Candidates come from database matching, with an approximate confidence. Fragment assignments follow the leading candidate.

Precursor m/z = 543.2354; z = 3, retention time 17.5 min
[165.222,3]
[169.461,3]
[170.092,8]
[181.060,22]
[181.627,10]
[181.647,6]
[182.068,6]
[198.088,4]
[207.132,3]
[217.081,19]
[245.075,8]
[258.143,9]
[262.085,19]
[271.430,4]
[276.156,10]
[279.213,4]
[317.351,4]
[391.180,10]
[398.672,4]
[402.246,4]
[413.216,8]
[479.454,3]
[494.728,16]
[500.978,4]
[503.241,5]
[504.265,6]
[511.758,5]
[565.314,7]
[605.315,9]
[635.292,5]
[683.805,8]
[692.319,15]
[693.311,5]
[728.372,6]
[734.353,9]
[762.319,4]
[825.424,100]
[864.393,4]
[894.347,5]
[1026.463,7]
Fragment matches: 276.156 -> y2 +EK, 391.180 -> y3 +D, 504.265 -> y4 +I, 605.315 -> y5 +T, 734.353 -> y6 +E, 1026.463 -> y8 +YE, 635.292 -> y10++ +DK, 692.319 -> y11++ +N, 245.075 -> b2 +DE, 894.347 -> b7, 258.143 -> y2-H2O, 683.805 -> y11-NH3++, 217.081 -> a2
Ranked matches:
1) DENDKYEETIDEK, probability 99%
Modifications: none
Calculated mass: 1626.6897 Da
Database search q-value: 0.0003
Protein: Tricalbin-1 (TCB1, Q12466)
Residues: 751-763
Species: Saccharomyces cerevisiae

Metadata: The biological source of the sample is Saccharomyces cerevisiae. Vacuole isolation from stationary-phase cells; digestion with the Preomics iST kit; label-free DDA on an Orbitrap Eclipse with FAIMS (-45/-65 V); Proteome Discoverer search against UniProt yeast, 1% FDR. Experimental condition: strain: BY4741; material: isolated vacuoles; genotype: vps35 deletion; time: stationary phase. For digestion, trypsin was used. Instrument: Orbitrap Eclipse (fragmentation by HCD).